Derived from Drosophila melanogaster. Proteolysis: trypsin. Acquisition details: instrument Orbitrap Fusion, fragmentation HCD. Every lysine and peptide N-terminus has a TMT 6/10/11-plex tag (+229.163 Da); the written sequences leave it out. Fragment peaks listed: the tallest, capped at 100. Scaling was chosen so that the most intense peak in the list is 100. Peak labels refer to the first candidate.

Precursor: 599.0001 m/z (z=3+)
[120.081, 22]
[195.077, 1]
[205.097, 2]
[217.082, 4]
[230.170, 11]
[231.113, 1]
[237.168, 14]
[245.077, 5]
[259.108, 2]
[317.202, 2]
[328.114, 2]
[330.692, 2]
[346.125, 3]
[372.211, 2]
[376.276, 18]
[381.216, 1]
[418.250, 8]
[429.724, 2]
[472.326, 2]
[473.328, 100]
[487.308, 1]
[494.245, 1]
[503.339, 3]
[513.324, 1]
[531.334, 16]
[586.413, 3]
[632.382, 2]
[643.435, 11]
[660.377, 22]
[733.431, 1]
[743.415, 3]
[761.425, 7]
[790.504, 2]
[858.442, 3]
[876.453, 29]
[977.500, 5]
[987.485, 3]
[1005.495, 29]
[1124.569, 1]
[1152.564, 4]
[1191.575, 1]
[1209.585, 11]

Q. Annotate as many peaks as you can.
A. 376.276 y1 | 473.328 y2 | 237.168 y2^2 | 586.413 y3 | 643.435 y4 | 790.504 y5 | 317.202 b1 | 418.250 b2 | 531.334 b3 | 660.377 b4 | 761.425 b5 | 876.453 b6 | 1005.495 b7 | 1152.564 b8 | 1209.585 b9 | 513.324 b3-18 | 743.415 b5-18 | 858.442 b6-18 | 987.485 b7-18 | 1191.575 b9-18 | 503.339 a3 | 632.382 a4 | 733.431 a5 | 977.500 a7 | 1124.569 a8 | 205.097 internal-FG | 217.082 internal-TD | 245.077 internal-DE | 328.114 internal-ETD-18 | 346.125 internal-ETD | 120.081 imm F | 230.170 whole tag

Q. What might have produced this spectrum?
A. STIETDEFGLPK [0.99]

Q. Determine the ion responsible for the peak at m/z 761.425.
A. It is b5 at m/z 761.425: the first 5 residues (STIET), charge 1+.

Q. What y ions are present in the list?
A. y1, y2, y3, y4 and y5.

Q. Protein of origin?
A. Charged multivesicular body protein 5 (Vps60, Q9VVI9), residues 207 to 218.

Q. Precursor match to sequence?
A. The error is -1.8 ppm, given a calculated m/z of 599.0012.